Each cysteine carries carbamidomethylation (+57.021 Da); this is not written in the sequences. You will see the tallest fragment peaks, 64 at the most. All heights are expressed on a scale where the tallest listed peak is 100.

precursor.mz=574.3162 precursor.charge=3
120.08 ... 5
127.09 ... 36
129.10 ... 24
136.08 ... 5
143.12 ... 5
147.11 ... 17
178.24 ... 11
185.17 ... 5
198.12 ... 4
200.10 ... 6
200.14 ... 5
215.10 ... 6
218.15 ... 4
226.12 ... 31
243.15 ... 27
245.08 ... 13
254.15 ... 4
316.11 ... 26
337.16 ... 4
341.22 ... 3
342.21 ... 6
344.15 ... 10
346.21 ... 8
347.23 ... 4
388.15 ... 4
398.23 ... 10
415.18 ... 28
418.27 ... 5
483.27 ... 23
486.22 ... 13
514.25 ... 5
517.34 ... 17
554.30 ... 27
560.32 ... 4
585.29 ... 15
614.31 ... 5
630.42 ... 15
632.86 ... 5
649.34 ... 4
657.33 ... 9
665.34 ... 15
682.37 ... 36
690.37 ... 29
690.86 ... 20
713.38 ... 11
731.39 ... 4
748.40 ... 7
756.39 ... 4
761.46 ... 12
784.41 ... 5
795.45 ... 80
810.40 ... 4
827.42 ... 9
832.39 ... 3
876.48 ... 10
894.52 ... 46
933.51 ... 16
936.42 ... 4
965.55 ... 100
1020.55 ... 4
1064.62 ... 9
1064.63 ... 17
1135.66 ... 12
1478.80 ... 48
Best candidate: (carb)-AKVDEAVAVLQAHQAK (80%); alternatively another sequence or form (20%)
Neutral mass: 1719.927 Da
What each peak is: y1-H2O = 129.10 | y1 = 147.11 | int(QA) = 200.10 | y2-H2O = 200.14 | int(VD) = 215.10 | y2 = 218.15 | b2-NH3 = 226.12 | b2 = 243.15 | int(DE) = 245.08 | int(DEA) = 316.11 | int(QAH) = 337.16 | int(VLQ) = 341.22 | b3 = 342.21 | int(VDE) = 344.15 | y3 = 346.21 | y7(2+) = 398.23 | int(VDEA) = 415.18 | y4 = 483.27 | y5 = 554.30 | y12(2+) = 632.86 | b6 = 657.33 | y6-NH3 = 665.34 | y6 = 682.37 | y13(2+) = 690.37 | y14-NH3(2+) = 731.39 | b7 = 756.39 | y7 = 795.45 | b8-NH3 = 810.40 | b8 = 827.42 | y8 = 894.52 | y9 = 965.55 | y10 = 1064.62 | y11 = 1135.66 | y14 = 1478.80

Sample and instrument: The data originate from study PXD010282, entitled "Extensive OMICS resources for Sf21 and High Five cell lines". The study's record names Spodoptera frugiperda and Trichoplusia ni. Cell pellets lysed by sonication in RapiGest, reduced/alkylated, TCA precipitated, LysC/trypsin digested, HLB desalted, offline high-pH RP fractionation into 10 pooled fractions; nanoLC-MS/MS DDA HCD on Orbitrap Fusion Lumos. Conditions of this sample: strain: High Five; material: cells; extract: tryptic peptides, high pH reversed-phase prefractionated; method: MaxQuant Andromeda peak list, HCD FTMS. The proteins underwent trypsin digestion. Note that fragments of known charge are reported as if singly charged.